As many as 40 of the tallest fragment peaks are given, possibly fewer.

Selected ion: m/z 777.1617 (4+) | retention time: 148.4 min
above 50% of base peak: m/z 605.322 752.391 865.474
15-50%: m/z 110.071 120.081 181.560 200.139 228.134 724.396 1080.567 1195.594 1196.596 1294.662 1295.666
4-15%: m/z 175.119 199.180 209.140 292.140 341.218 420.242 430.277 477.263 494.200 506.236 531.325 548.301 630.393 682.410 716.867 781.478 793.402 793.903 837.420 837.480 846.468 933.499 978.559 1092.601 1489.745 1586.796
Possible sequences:
  [+304.2071]-DGAGFLINLIDSPGHVDFSSEVTAALR - very strong
Modifications: a TMTpro tag on the N-terminus
Chemical formula: C132[13C]7H218N34[15N]2O44
Calculated monoisotopic mass: 3104.6103 Da
Precursor error: +2.4 ppm
Cleavages seen: 18 of 26
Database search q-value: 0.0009
Protein's organism: Homo sapiens
Residues the ladder does not order: L9-S12, P13-H15, S20-E21, A24-L26
Fragment annotation:
110.07,imm H
120.08,imm F
175.12,y(1)
200.14,internal IN-CO
228.13,internal IN
292.14,internal PGH
341.22,internal LIN
420.24,b(1)
430.28,y(4)
477.26,b(2)
506.24,internal PGHVD
531.33,y(5)
548.30,b(3)
605.32,b(4)
630.39,y(6)
724.40,a(5)
752.39,b(5)
793.40,y(15)(2+)
837.48,a(6)
846.47,y(8)
865.47,b(6)
933.50,y(9)
978.56,b(7)
1080.57,y(10)
1092.60,b(8)
1195.59,y(11)
1196.60,y(11) iso1
1294.66,y(12)
1295.67,y(12) iso1

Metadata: Sample species: Homo sapiens. Sample conditions: strain: HEK293T; material: cell lysate; extract: DBIA-labelled cysteine peptides, streptavidin enrichment. Protease used: trypsin. Note that the data were acquired on Orbitrap Eclipse with HCD fragmentation.